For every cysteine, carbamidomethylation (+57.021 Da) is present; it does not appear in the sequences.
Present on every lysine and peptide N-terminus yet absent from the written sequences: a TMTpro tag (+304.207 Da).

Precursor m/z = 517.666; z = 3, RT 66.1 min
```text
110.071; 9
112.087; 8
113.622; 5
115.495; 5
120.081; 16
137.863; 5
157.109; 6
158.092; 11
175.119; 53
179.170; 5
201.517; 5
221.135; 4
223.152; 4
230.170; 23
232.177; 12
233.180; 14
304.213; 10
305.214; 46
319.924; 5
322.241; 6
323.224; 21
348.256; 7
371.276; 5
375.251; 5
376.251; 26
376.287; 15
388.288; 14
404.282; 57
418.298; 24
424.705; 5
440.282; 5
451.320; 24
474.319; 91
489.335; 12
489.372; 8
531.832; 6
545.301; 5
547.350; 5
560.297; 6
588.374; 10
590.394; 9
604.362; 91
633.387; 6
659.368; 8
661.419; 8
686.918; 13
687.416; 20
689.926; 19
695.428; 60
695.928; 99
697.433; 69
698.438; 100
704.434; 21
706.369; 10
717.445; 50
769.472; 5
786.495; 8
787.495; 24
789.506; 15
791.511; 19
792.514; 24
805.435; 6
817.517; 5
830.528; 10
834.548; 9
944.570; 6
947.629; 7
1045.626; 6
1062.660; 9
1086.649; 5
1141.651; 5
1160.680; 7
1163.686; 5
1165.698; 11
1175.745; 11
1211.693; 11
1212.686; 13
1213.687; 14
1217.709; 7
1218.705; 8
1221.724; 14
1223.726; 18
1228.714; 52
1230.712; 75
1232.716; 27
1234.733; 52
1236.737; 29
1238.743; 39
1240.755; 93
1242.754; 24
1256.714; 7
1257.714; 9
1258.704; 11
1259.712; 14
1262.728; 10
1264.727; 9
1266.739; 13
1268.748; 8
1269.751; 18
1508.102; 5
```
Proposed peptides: {"ALDLINKR": "high"}
Modifications: only the fixed ones; Formula: C57[13C]14H125N15[15N]4O18; Monoisotopic mass: 1549.9801 Da; Backbone bonds with an ion: 7 of 7; Precursor neutral mass: 1549.976 Da; Residues whose order the peaks leave open: none
Peak identities:
mz,ion
112.087,R-NH3 immonium
157.109,y_1-H2O
158.092,y_1-NH3
175.119,y_1
304.213,y_2²⁺
305.214,tag ion
348.256,a_1
376.251,b_1
474.319,y_5²⁺
489.335,b_2
531.832,y_6²⁺
588.374,y_7²⁺
590.394,y_2-NH3
604.362,b_3
704.434,y_3-NH3
717.445,b_4
817.517,y_4-NH3
830.528,b_5
834.548,y_4
944.570,b_6
947.629,y_5
1045.626,y_6-NH3
1062.660,y_6
1175.745,y_7

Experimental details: organism=Homo sapiens. Proteins were subjected to digestion with trypsin. The peptide ions were fragmented by HCD; the mass spectrometer was Orbitrap Exploris 480.